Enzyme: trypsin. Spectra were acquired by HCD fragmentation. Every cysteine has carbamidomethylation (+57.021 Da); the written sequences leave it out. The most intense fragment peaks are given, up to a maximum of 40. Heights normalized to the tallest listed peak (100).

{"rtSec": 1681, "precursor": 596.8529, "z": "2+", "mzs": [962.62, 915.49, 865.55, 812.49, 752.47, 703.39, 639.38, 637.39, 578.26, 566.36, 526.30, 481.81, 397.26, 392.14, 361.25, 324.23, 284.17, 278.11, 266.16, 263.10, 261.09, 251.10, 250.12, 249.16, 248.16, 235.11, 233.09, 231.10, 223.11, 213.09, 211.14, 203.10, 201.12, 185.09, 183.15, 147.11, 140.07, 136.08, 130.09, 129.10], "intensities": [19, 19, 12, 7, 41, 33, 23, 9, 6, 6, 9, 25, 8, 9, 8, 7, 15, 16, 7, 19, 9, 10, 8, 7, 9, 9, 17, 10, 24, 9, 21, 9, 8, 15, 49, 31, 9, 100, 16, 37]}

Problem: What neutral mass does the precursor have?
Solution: 1191.691 Da, obtained as 2 × (m/z − 1.00728).

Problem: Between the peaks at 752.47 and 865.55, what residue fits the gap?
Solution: Spacing 113.08 -> leucine or isoleucine (L/I), residue mass 113.08.

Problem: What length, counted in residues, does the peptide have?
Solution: Residues: 10.

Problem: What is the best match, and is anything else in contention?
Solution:
* ETPIIIEIHK, probability 99%

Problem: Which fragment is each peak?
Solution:
129.10 → y1-H2O
130.09 → y1-NH3
147.11 → y1
203.10 → a2
213.09 → b2-H2O
231.10 → b2
266.16 → y2-H2O
284.17 → y2
324.23 → int. PII
397.26 → y3
481.81 → y8^2
526.30 → y4
566.36 → int. PIIIE
639.38 → y5
752.47 → y6
865.55 → y7

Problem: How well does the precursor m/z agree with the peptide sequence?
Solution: From the calculated m/z, 596.8504, an error of +4.1 ppm follows.

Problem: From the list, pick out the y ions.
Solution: y1, y2, y3, y4, y5, y6, y7 and y8.

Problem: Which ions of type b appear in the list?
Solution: b2.

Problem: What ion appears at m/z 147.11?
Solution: That's y1 at m/z 147.11, in other words the last residue (K), charge 1+.